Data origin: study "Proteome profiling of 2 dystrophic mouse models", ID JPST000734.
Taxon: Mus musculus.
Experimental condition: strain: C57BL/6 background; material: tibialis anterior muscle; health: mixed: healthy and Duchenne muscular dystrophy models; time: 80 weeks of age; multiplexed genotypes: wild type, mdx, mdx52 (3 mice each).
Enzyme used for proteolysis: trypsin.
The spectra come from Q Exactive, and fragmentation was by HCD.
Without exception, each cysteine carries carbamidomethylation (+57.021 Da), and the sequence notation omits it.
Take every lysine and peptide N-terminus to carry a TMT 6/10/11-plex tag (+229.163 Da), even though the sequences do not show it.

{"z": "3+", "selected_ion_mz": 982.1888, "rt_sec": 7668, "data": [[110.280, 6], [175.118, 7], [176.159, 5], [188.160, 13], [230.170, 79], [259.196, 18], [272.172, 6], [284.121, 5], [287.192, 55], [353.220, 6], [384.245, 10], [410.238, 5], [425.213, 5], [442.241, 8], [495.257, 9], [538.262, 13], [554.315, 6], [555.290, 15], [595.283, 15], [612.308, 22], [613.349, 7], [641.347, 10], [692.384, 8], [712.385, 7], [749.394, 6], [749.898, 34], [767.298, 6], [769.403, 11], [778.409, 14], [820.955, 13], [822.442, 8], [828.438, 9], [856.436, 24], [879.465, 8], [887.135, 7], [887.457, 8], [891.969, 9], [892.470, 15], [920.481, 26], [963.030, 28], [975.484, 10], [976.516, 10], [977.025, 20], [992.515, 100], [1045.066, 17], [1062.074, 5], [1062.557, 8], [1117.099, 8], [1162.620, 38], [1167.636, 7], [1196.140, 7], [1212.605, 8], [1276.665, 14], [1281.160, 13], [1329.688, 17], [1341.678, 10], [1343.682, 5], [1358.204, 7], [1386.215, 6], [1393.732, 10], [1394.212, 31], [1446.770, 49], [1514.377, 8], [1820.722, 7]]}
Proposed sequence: GPP[+15.9949]GSAGSP[+15.9949]GKDGLNGLP[+15.9949]GPIGP[+15.9949]P[+15.9949]GPR (0.75)
Neutral mass: 2943.545 Da
Matched peaks: y1 (175.118); cleaved tag (230.170); a1 (259.196); y2 (272.172); internal GP[+15.9949]P[+15.9949] (284.121); b1 (287.192); b2 (384.245); y4-NH3 (425.213); y4 (442.241); y5-NH3 (538.262); b4 (554.315); y5 (555.290); y6-NH3 (595.283); y6 (612.308); a5 (613.349); b5 (641.347); b11++ (692.384); b6 (712.385); b12++ (749.898); b7 (769.403); b13++ (778.409); y8 (822.442); a8 (828.438); b8 (856.436); y9 (879.465); b15++ (891.969); b15++ 13C (892.470); b16++ (920.481); y10-NH3 (975.484); prec-NH3+++ (976.516); b17++ (977.025); y10 (992.515); y19++ (1045.066); y21++ (1117.099); y12 (1162.620); y13 (1276.665); y25++ (1281.160); y26++ (1329.688); y15 (1446.770)